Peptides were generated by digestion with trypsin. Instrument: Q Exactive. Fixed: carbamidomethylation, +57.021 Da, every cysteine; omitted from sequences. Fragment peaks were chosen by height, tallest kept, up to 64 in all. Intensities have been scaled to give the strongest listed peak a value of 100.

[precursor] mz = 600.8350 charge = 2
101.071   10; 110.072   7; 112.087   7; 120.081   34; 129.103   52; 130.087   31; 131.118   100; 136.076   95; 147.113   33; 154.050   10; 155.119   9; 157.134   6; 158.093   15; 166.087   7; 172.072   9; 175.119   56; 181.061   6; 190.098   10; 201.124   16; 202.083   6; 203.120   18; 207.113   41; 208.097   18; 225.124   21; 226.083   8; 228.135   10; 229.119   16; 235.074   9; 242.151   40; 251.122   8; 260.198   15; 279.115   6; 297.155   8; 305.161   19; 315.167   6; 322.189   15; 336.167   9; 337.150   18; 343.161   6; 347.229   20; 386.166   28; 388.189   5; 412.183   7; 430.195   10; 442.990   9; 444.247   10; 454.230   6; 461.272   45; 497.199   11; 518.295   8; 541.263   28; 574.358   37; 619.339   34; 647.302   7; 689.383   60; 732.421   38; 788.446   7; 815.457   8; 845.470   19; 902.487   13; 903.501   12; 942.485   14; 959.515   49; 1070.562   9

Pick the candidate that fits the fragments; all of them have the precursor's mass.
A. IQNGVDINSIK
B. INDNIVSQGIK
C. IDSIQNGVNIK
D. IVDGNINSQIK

A fits best. Compare the matched b and y ions: 10 for A, 4 for B, 3 for C and 2 for D.

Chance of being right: 99%
Labelled peaks:
m/z 101.071: immonium Q
m/z 129.103: y1-H2O
m/z 130.087: y1-NH3
m/z 147.113: y1
m/z 225.124: b2-NH3
m/z 242.151: b2
m/z 260.198: y2
m/z 297.155: int(INS-H2O)
m/z 315.167: int(INS)
m/z 343.161: int(DIN)
m/z 347.229: y3
m/z 386.166: int(NGVD)
m/z 430.195: int(DINS)
m/z 444.247: y4-NH3
m/z 461.272: y4
m/z 574.358: y5
m/z 689.383: y6
m/z 788.446: y7
m/z 845.470: y8
m/z 942.485: y9-NH3
m/z 959.515: y9
m/z 1070.562: y10-NH3